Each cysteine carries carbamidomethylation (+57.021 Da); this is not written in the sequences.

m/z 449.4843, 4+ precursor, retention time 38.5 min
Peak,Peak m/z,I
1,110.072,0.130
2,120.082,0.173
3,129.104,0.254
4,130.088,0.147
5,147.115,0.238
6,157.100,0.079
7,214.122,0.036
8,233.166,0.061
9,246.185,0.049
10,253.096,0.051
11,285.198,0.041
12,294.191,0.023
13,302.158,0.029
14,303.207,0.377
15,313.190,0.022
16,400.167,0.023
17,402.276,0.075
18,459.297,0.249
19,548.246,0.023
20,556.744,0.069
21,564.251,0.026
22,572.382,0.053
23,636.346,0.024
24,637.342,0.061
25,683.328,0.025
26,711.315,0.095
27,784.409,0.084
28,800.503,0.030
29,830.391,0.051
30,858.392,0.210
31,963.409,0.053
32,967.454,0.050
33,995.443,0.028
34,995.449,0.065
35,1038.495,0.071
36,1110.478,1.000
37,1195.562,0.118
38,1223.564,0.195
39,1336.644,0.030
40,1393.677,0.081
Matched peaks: 147.115 [y1 +K] | 246.185 [y2 +V] | 303.207 [y3 +G] | 402.276 [y4 +V] | 459.297 [y5 +G] | 572.382 [y6 +L] | 800.503 [y8 +DL] | 313.190 [y9^3 +H] | 548.246 [b4] | 711.315 [b5 +Y] | 858.392 [b6 +F] | 995.443 [b7 +H] | 1110.478 [b8 +D] | 1223.564 [b9 +L] | 1336.644 [b10 +L] | 1393.677 [b11 +G] | 129.104 [y1-H2O] | 130.088 [y1-NH3] | 285.198 [y3-H2O] | 683.328 [a5] | 830.391 [a6] | 967.454 [a7] | 1195.562 [a9] | 157.100 [int(GV)] | 214.122 [int(GVG)] | 253.096 [int(HD)] | 400.167 [int(FHD)] | 564.251 [int(DREY)] | 110.072 [imm. H] | 120.082 [imm. F]
Hits:
1. FDREYFHDLLGVGVK (prob. 99%)
Calculated mass: 1793.9101 Da | Matched intensity: 88% | Bonds covered: 11 of 14 | Precursor neutral mass: 1793.908 Da

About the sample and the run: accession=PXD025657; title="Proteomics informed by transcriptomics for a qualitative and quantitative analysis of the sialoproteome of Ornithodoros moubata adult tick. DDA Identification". Taxon: Ornithodoros moubata. Sample conditions: material: saliva; time: adult. Digestion was done with trypsin. The instrument used was TripleTOF 6600.